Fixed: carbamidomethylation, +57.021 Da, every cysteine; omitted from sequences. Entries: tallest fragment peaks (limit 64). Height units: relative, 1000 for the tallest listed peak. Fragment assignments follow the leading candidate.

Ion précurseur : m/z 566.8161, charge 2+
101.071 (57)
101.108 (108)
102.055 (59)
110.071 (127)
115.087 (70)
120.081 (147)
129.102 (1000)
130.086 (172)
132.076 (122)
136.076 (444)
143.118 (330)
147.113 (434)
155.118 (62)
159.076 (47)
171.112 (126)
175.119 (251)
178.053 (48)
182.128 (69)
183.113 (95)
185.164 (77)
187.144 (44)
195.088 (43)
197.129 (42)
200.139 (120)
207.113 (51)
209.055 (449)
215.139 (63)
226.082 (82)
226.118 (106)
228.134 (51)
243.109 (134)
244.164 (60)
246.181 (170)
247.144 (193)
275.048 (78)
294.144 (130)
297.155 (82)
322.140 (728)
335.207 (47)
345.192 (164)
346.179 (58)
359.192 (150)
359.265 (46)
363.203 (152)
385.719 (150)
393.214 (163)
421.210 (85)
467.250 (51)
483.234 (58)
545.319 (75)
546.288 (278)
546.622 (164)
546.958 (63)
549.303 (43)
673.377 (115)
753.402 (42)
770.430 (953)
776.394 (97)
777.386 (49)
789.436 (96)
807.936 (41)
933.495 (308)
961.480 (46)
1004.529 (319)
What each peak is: 175.119 -> y1, 545.319 -> y4, 673.377 -> y5, 770.430 -> y6, 385.719 -> y6++, 933.495 -> y7, 467.250 -> y7++, 1004.529 -> y8, 200.139 -> b2, 363.203 -> b3, 753.402 -> y6-NH3, 182.128 -> b2-H2O, 183.113 -> b2-NH3, 345.192 -> b3-H2O, 346.179 -> b3-NH3, 101.108 -> a1, 335.207 -> a3, 297.155 -> PQA internal, 483.234 -> PQAW internal, 101.071 -> immonium Q, 136.076 -> immonium Y
Proposed peptide: KAYPQAWIR, 99%
Modified residues: none | Elemental formula: C54H81N15O12 | Mass error: -1.1 ppm | Explained intensity: 36% | Bonds covered: 6 of 8 | Stretches of unproven order: A6-I8

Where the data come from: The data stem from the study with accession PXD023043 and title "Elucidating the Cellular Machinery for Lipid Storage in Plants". Sampled organism(s): Nicotiana benthamiana. Conditions of this sample: material: leaf GFP affinity capture eluate; extract: GFP-Trap pull-down, in-gel trypsin digest. Protease for the digest: trypsin. The instrument used was Q Exactive.